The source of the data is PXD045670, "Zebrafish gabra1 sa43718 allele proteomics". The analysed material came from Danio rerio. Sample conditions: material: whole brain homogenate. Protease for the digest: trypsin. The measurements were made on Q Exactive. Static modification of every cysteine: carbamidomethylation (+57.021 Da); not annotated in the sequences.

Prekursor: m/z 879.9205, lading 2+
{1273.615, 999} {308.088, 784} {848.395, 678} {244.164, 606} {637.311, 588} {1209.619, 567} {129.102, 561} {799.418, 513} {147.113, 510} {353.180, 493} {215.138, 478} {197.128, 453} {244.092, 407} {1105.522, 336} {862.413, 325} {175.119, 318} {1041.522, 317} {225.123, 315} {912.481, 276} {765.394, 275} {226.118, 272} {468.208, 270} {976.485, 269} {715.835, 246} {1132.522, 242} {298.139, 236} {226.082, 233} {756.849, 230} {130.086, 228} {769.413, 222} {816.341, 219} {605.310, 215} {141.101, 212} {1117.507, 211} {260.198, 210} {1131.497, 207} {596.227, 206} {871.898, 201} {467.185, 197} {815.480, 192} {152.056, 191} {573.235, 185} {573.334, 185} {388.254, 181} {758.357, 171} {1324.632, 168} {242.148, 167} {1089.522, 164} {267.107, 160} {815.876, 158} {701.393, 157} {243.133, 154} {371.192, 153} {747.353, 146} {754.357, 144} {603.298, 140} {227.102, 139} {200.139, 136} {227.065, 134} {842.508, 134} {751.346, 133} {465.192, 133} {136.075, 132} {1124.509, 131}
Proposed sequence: ELQDPAEM[+15.9949]QQNAQLK, probability 99%
Modified residues: oxidation on M8
Chemical formula: C72H119N21O28S
Calculated monoisotopic mass: 1757.8254 Da
Mass error: +0.6 ppm
Matched intensity: 44%
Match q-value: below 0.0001
From protein: Cytoglobin-1 (cygb1, Q8UUR3)
Position in protein: 62-76
Order not fixed by the main ion series: E1-L2, P5-A6, M8-Q9, N11-A12
Peak identities: 147.113 [y1], 260.198 [y2], 388.254 [y3], 573.334 [y5], 701.393 [y6], 976.485 [y8], 1105.522 [y9], 1273.615 [y11], 637.311 [y11++], 243.133 [b2], 371.192 [b3], 129.102 [y1-H2O], 130.086 [y1-NH3], 912.481 [y8-CH4SO], 1041.522 [y9-CH4SO], 1209.619 [y11-CH4SO], 605.310 [y11-CH4SO++], 225.123 [b2-H2O], 353.180 [b3-H2O], 468.208 [b4-H2O], 215.138 [a2], 298.139 [internal PAE], 573.235 [internal PAEM[+15.9949]Q]